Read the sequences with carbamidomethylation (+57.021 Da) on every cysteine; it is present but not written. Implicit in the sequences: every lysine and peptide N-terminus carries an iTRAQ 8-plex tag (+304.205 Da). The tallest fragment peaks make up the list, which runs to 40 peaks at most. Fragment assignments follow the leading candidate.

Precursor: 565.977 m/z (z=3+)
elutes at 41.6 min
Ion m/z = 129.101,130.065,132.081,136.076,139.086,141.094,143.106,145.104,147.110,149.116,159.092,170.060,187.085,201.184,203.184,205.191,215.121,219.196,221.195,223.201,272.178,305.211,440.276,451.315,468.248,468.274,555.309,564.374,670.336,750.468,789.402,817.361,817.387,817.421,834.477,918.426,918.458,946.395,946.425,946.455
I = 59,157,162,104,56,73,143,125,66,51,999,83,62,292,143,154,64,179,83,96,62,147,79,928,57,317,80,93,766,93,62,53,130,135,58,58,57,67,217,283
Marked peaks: imm. Y = 136.076 | imm. W = 159.092 | whole tag = 305.211 | a1 = 440.276 | y1 = 451.315 | b1 = 468.274 | b2 = 555.309 | b3 = 670.336 | y3 = 750.468 | a4 = 789.402 | b4 = 817.387 | b5 = 946.455
Candidate: YSDFEWLK - 0.99
Bonds covered: 6 of 7; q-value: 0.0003; Protein: PX domain-containing protein (SNX12, A0ABI7WV40); Location: 164-171; Measured neutral mass: 1694.909 Da

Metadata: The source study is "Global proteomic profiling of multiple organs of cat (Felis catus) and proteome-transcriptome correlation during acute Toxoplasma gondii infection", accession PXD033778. The biological source of the sample is Felis catus. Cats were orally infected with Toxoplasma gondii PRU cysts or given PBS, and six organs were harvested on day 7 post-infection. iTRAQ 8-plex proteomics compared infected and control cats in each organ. Sample details: time: 7 days post-infection. Digestion protease: trypsin. The mass spectrometer was TripleTOF 5600.